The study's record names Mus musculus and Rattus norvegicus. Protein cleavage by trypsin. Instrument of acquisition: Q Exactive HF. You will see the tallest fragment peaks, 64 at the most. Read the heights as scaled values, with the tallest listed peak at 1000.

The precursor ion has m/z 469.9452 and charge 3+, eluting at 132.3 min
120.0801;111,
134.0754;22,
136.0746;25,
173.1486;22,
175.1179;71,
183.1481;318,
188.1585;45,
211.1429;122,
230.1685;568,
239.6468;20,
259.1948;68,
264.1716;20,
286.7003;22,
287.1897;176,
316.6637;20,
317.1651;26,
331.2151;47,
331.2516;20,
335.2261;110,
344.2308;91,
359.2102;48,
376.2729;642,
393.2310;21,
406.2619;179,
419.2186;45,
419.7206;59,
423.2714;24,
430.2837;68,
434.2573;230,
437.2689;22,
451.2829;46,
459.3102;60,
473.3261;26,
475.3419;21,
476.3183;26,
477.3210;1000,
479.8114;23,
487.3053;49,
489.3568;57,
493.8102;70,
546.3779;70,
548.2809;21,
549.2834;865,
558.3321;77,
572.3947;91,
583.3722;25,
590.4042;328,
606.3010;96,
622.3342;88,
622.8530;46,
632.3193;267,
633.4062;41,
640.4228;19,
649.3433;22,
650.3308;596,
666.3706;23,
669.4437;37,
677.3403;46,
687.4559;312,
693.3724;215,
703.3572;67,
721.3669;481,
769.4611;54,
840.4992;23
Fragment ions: y1 +K[+229.1629] (376.2729), y2 +T (477.3210), y3 +L (590.4042), y4 +P (687.4559), y4++ (344.2308), b1 +[+229.1629]-G (287.1897), b2 +F (434.2573), b3 +D (549.2834), b4 +T (650.3308), b5 +A (721.3669), y2-H2O (459.3102), y3-H2O (572.3947), y3-H2O++ (286.7003), y4-H2O (669.4437), y4-H2O++ (335.2261), b4-H2O (632.3193), b5-H2O (703.3572), a1 (259.1948), a2 (406.2619), a4 (622.3342), a5 (693.3724), int(PL-CO) (183.1481), int(PL) (211.1429), imm F (120.0801), tag ion (230.1685)
Suggested sequence: [+229.1629]-GFDTAPLTK[+229.1629] (99%)
Modifications: a TMT 6/10/11-plex tag on the N-terminus and a TMT 6/10/11-plex tag on K9
Molecular formula: C59[13C]8H108N12[15N]2O18
Mass error: -2.7 ppm
Cleavages seen: 8 of 8
Neutral mass: 1406.814 Da
Residues the ladder does not order: none